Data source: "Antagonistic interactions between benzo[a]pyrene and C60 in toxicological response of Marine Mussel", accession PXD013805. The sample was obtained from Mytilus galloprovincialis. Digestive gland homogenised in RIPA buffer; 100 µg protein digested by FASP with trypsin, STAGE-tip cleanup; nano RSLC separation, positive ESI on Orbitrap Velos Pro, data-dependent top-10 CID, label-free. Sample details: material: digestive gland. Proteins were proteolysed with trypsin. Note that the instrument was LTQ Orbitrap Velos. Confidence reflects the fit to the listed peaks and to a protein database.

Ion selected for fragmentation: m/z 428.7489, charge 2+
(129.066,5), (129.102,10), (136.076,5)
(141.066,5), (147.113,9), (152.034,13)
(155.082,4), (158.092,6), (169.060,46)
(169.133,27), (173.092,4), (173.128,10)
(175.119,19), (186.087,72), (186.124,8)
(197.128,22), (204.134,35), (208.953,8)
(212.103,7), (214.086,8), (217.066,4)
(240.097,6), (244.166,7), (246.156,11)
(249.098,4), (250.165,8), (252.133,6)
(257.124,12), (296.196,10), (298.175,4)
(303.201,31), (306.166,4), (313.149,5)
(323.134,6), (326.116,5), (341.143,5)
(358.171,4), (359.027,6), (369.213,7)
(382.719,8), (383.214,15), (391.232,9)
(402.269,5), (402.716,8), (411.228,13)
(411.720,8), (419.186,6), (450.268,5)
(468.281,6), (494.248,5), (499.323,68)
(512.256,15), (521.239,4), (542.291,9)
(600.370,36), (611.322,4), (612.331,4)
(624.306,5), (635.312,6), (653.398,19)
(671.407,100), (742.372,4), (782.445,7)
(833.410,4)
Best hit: GQATPVVGK
Estimated confidence: 0.99
Mods: none; Elemental formula: C37H65N11O12; Intensity explained: 68%; From protein: Translation initiation factor 4E (MGAL_10B077300, A0A8B6BYL3); Organism: Mytilus galloprovincialis; Observed mass: 855.483 Da; Order not fixed by the main ion series: G1-Q2
Peak identities: 129.10 (y1-H2O), 147.11 (y1), 155.08 (internal AT-H2O), 158.09 (a2), 169.06 (b2-NH3), 169.13 (internal PV-CO), 173.09 (internal AT), 186.09 (b2), 186.12 (y2-H2O), 197.13 (internal PV), 204.13 (y2), 240.10 (b3-NH3), 250.17 (y5^2+), 257.12 (b3), 296.20 (internal PVV), 298.18 (internal TPV), 303.20 (y3), 341.14 (b4-NH3), 358.17 (b4), 369.21 (internal ATPV), 391.23 (y8-H2O^2+), 402.27 (y4), 499.32 (y5), 600.37 (y6), 653.40 (y7-H2O), 671.41 (y7), 782.45 (y8-NH3)